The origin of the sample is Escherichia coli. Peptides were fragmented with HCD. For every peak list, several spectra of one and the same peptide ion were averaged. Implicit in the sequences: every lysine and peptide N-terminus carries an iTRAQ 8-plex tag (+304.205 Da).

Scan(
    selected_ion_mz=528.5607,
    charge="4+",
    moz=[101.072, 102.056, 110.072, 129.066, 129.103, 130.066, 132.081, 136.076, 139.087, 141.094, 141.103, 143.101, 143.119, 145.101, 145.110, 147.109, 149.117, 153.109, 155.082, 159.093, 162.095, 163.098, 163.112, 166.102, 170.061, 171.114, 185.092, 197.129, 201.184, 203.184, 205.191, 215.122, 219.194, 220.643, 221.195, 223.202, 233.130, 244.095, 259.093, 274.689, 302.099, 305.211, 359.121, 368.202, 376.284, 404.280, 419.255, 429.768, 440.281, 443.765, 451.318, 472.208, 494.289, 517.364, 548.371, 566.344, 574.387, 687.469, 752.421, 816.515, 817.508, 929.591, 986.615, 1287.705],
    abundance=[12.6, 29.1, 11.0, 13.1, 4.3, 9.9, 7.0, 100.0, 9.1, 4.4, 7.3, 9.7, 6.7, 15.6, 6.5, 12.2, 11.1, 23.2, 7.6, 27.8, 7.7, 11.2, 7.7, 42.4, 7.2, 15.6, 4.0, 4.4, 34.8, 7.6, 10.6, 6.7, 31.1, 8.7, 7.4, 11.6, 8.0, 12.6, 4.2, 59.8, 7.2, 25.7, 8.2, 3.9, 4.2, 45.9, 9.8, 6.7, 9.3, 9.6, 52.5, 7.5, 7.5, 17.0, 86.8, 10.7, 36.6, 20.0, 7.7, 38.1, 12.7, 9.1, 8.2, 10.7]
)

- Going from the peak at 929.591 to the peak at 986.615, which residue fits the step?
  The gap is 57.024, which matches glycine (G), residue mass 57.021.

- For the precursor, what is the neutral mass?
  M = (m/z − 1.00728) × 4 = 2110.214 Da.

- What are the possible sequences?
  VLGLELGADDYLPK (0.95)

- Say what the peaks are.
  101.072,int. GA-CO
102.056,imm(E)
129.066,int. GA
136.076,imm(Y)
143.119,int. LG-CO
171.114,int. LG
244.095,int. GAD
274.689,y2++
302.099,int. ADD
305.211,intact tag
359.121,int. GADD
376.284,a1
404.280,b1
451.318,y1
517.364,b2
548.371,y2
574.387,b3
687.469,b4
816.515,b5
817.508,b5 13C
929.591,b6
986.615,b7
1287.705,b10

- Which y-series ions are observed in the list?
  y1 and y2.

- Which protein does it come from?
  Transcriptional regulatory protein CpxR (cpxR, P0AE88), residues 87 to 100.

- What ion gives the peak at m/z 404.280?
  The identity of the m/z 404.280 peak is b1: the first residue (V), charge 1+.